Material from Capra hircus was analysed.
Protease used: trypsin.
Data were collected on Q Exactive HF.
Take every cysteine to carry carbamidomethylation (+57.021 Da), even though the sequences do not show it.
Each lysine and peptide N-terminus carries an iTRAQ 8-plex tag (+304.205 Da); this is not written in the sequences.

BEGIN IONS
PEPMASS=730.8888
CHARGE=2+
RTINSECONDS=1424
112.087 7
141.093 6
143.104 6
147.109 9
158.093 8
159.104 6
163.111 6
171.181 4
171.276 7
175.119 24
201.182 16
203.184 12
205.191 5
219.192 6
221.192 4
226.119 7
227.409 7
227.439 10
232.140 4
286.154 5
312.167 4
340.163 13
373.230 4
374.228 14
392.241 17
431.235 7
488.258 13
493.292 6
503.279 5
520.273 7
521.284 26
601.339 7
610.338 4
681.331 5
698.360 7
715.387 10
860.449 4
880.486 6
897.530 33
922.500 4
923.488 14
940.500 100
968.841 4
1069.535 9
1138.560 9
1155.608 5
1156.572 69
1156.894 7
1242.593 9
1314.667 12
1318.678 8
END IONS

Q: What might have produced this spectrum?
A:
#1 SEPQNLGGAAGR 99%

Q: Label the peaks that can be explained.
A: y10 at 940.500, b2 at 521.284, y1 at 175.119, b1 at 392.241, PQN internal at 340.163, y6 at 488.258, y8 at 715.387, y11 at 1069.535, y1-NH3 at 158.093, imm. R-NH3 at 112.087, y5 at 431.235, y7 at 601.339, y8-NH3 at 698.360, PQ internal at 226.119, a2 at 493.292, b2-H2O at 503.279, y3-NH3 at 286.154, b5 at 860.449, y2 at 232.140

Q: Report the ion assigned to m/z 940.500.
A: Ion: y10. m/z: 940.500. Corresponds to the last 10 residues (PQNLGGAAGR), charge 1+.